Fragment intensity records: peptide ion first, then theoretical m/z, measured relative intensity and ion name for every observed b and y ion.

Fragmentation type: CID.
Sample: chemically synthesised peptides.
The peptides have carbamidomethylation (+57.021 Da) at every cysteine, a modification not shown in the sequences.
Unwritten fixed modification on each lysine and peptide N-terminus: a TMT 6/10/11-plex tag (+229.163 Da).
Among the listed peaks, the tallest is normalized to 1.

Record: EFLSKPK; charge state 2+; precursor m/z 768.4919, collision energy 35
473.328, 1.00 = y2
1063.655, 0.57 = b5
589.389, 0.45 = y6++
917.618, 0.38 = y4
506.281, 0.29 = b2
1177.771, 0.26 = y6
619.365, 0.23 = b3
1030.703, 0.23 = y5
359.213, 0.20 = b1
706.397, 0.16 = b4
376.276, 0.15 = y1
532.331, 0.13 = b5++
830.586, 0.11 = y3
459.313, 0.09 = y4++
515.855, 0.08 = y5++
1160.708, 0.04 = b6
580.858, 0.01 = b6++

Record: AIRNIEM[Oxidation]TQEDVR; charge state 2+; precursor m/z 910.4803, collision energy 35
1546.773, 1.00 = b11
274.187, 0.67 = y2
926.562, 0.35 = b6
823.424, 0.28 = b12++
894.399, 0.10 = y7
773.890, 0.09 = b11++
1645.842, 0.09 = b12
389.214, 0.08 = y3
1431.746, 0.08 = b10
570.393, 0.05 = b3
684.435, 0.05 = b4
797.519, 0.05 = b5
646.315, 0.04 = y5
747.363, 0.04 = y6
1073.598, 0.04 = b7
1250.568, 0.04 = y10
414.291, 0.03 = b2
587.826, 0.03 = b8++
703.838, 0.03 = y11++
716.377, 0.03 = b10++
1136.525, 0.03 = y9
301.207, 0.01 = b1
651.856, 0.01 = b9++
760.380, 0.01 = y12++
1302.704, 0.01 = b9

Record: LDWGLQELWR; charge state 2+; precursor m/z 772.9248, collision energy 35
1087.568, 1.00 = y8
458.281, 0.91 = b2
1071.567, 0.41 = b7
474.282, 0.26 = y3
1184.651, 0.24 = b8
1202.595, 0.24 = y9
901.489, 0.19 = y7
343.254, 0.13 = b1
814.466, 0.13 = b5
701.382, 0.12 = b4
1370.731, 0.11 = b9
644.361, 0.10 = b3
942.525, 0.10 = b6
603.325, 0.06 = y4
731.383, 0.05 = y5
361.198, 0.04 = y2
844.468, 0.04 = y6

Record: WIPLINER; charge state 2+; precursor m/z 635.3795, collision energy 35
741.425, 1.00 = y6
529.334, 0.65 = b2
416.250, 0.54 = b1
854.509, 0.41 = y7
852.555, 0.22 = b5
1095.640, 0.22 = b7
739.470, 0.21 = b4
966.597, 0.08 = b6
418.204, 0.03 = y3
531.289, 0.02 = y4
304.162, 0.01 = y2
644.373, 0.01 = y5

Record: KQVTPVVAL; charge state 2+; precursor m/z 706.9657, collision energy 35
605.900, 1.00 = b7++
641.418, 0.83 = b8++
556.366, 0.49 = b6++
915.603, 0.18 = b4
458.305, 0.13 = b4++
498.329, 0.06 = y5
814.555, 0.04 = b3
1111.724, 0.04 = b6
506.831, 0.02 = b5++
587.428, 0.01 = b1
599.376, 0.01 = y6

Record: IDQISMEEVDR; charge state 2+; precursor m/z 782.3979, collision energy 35
458.281, 1.00 = b2
1106.515, 0.78 = y9
1389.677, 0.72 = b10
1221.542, 0.45 = y10
1046.539, 0.39 = b7
1175.582, 0.34 = b8
586.340, 0.33 = b3
699.424, 0.31 = b4
865.372, 0.31 = y7
518.257, 0.27 = y4
343.254, 0.20 = b1
978.456, 0.20 = y8
389.214, 0.17 = y3
917.496, 0.16 = b6
1274.650, 0.11 = b9
647.299, 0.08 = y5
786.456, 0.08 = b5
553.761, 0.02 = y9++

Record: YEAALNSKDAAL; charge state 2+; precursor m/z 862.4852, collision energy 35
725.901, 1.00 = b9++
796.938, 0.56 = b11++
761.419, 0.31 = b10++
833.493, 0.23 = y6
522.276, 0.14 = b2
664.350, 0.13 = b4
777.434, 0.13 = b5
668.387, 0.09 = b8++
1202.694, 0.09 = y10
593.313, 0.07 = b3
947.536, 0.07 = y7
1131.657, 0.07 = y9
1060.620, 0.06 = y8
1331.737, 0.06 = y11
393.234, 0.05 = b1
891.477, 0.04 = b6
746.461, 0.03 = y5
978.509, 0.02 = b7
601.851, 0.01 = y10++

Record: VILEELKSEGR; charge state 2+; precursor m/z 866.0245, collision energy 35
1402.810, 1.00 = y10
1289.726, 0.74 = y9
813.492, 0.69 = b5
329.239, 0.60 = b1
918.557, 0.60 = y6
1499.909, 0.56 = b9
684.449, 0.54 = b4
442.323, 0.51 = b2
1176.642, 0.51 = y8
1047.600, 0.47 = y7
555.407, 0.36 = b3
750.458, 0.36 = b9++
778.969, 0.31 = b10++
805.473, 0.31 = y5
701.909, 0.28 = y10++
1283.834, 0.25 = b7
1556.930, 0.25 = b10
642.421, 0.18 = b7++
926.576, 0.17 = b6
448.215, 0.15 = y4
524.303, 0.11 = y7++
1370.866, 0.08 = b8
645.367, 0.07 = y9++
685.937, 0.07 = b8++
459.782, 0.06 = y6++
361.183, 0.03 = y3
588.825, 0.03 = y8++

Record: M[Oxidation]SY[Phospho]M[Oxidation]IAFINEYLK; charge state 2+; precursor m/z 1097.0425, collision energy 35
895.509, 1.00 = y5
1008.593, 0.96 = y6
376.276, 0.93 = y1
1226.698, 0.67 = y8
1155.661, 0.63 = y7
967.387, 0.61 = b5
652.423, 0.57 = y3
854.303, 0.56 = b4
1817.809, 0.44 = b12
1298.576, 0.43 = b8
1038.424, 0.41 = b6
1185.492, 0.40 = b7
781.466, 0.39 = y4
377.206, 0.28 = b1
489.360, 0.28 = y2
1412.619, 0.28 = b9
865.427, 0.25 = y11++
908.943, 0.23 = y12++
1541.662, 0.20 = b10
1816.879, 0.18 = y12
743.912, 0.16 = y10++
1339.782, 0.15 = y9
1704.725, 0.14 = b11
1486.818, 0.12 = y10
707.267, 0.11 = b3
670.395, 0.10 = y9++
504.800, 0.04 = y6++
464.238, 0.03 = b2
1729.847, 0.02 = y11
613.853, 0.01 = y8++

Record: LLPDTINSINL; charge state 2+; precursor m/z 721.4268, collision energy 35
1196.709, 1.00 = b9
882.550, 0.61 = b6
456.338, 0.50 = b2
246.145, 0.27 = y2
986.515, 0.27 = y9
560.304, 0.23 = y5
996.593, 0.20 = b7
1083.625, 0.18 = b8
769.466, 0.11 = b5
343.254, 0.09 = b1
668.418, 0.07 = b4
1099.599, 0.07 = y10
359.229, 0.05 = y3
446.261, 0.05 = y4
673.388, 0.05 = y6

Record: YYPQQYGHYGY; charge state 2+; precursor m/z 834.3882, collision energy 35
633.809, 1.00 = b8++
715.341, 0.78 = b9++
743.851, 0.58 = b10++
1129.552, 0.40 = b7
1072.530, 0.29 = b6
909.467, 0.21 = b5
556.297, 0.20 = b2
1112.480, 0.16 = y9
781.408, 0.12 = b4
759.310, 0.10 = y6
596.246, 0.08 = y5
1266.610, 0.08 = b8
393.234, 0.07 = b1
539.225, 0.07 = y4
1275.543, 0.04 = y10
402.166, 0.02 = y3
653.350, 0.01 = b3
887.368, 0.01 = y7

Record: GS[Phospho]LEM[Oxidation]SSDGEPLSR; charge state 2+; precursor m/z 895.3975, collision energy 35
658.352, 1.00 = y6
472.288, 0.48 = y4
1132.443, 0.40 = b8
1318.507, 0.22 = b10
696.317, 0.14 = b4
947.443, 0.11 = y9
1094.478, 0.11 = y10
1336.605, 0.11 = y12
454.190, 0.07 = b2
860.411, 0.07 = y8
1223.521, 0.07 = y11
773.379, 0.06 = y7
843.352, 0.06 = b5
287.192, 0.02 = b1
567.274, 0.02 = b3
601.330, 0.02 = y5
930.384, 0.02 = b6
1017.416, 0.02 = b7
1528.644, 0.02 = b12
668.806, 0.01 = y12++
1615.676, 0.01 = b13